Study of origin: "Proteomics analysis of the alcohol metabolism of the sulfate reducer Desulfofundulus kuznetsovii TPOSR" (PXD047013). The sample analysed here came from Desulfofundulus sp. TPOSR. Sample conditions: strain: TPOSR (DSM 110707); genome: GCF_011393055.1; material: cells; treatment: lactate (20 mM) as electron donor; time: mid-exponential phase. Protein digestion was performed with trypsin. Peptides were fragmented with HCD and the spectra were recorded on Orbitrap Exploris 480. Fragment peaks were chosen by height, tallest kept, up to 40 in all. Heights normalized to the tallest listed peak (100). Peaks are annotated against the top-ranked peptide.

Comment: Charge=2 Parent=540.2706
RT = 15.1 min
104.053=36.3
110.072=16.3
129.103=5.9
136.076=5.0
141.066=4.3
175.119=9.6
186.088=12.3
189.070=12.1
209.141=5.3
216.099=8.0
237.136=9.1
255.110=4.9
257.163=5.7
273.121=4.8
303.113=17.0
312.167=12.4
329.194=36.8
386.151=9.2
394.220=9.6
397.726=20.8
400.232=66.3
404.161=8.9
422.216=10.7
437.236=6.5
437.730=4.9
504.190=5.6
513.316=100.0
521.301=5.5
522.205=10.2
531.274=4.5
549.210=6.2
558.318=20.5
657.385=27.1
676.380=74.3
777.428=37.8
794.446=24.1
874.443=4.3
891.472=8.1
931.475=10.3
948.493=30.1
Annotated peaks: [(175.119, "y(1)"), (329.194, "y(3)"), (400.232, "y(4)"), (513.316, "y(5)"), (257.163, "y(5)²⁺"), (676.380, "y(6)"), (777.428, "y(7)"), (891.472, "y(8)"), (948.493, "y(9)"), (189.070, "b(2)"), (303.113, "b(3)"), (404.161, "b(4)"), (312.167, "y(3)-NH3"), (874.443, "y(8)-NH3"), (437.236, "y(8)-H2O²⁺"), (437.730, "y(8)-NH3²⁺"), (931.475, "y(9)-NH3"), (386.151, "b(4)-H2O"), (549.210, "b(5)-H2O"), (216.099, "int NT"), (255.110, "int GNT-H2O"), (273.121, "int GNT"), (104.053, "immonium M"), (136.076, "immonium Y")]
Hits:
1. MGNTYIAPGR (confidence 99%)
Modified residues: none; Elemental formula: C46H74N14O14S; Precursor error: +3.4 ppm; Intensity explained: 73%; Bond coverage: 8 of 9; From protein: TldD protein (SAMN02745219_01738, A0A1M6GHM3); Measured neutral mass: 1078.527 Da; Stretches of unproven order: P8-G9